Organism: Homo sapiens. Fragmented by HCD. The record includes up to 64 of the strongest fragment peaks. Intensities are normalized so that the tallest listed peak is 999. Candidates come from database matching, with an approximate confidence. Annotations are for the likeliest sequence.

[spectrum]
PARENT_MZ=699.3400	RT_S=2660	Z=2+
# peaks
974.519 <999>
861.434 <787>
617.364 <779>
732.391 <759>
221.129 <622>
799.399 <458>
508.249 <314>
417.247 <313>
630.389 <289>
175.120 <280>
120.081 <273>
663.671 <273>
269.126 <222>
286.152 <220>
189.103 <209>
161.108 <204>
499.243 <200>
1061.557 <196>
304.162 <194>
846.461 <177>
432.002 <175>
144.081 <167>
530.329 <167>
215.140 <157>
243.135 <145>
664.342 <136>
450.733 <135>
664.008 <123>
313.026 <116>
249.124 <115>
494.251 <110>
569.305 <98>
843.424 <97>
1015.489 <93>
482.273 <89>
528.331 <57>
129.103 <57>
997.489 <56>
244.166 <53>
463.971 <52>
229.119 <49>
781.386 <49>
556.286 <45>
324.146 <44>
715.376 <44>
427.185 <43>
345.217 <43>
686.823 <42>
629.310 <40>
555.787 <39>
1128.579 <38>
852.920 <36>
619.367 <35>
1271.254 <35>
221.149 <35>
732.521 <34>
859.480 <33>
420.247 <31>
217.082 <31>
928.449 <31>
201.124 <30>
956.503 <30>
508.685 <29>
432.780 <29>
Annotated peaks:
- 175.12: y1
- 304.16: y2
- 417.25: y3
- 530.33: y4
- 617.36: y5
- 732.39: y6
- 861.43: y7
- 974.52: y8
- 1061.56: y9
- 286.15: y2-H2O
- 843.42: y7-H2O
- 956.50: y8-H2O
- 201.12: int(SL)
- 215.14: int(LE-CO)
- 243.14: int(LE)
- 120.08: imm F
Peptide matches:
1. (ac)-M(ox)FSLEDSIIER [90%]
PTMs: acetylation on the N-terminus and oxidation on M1
Species: Homo sapiens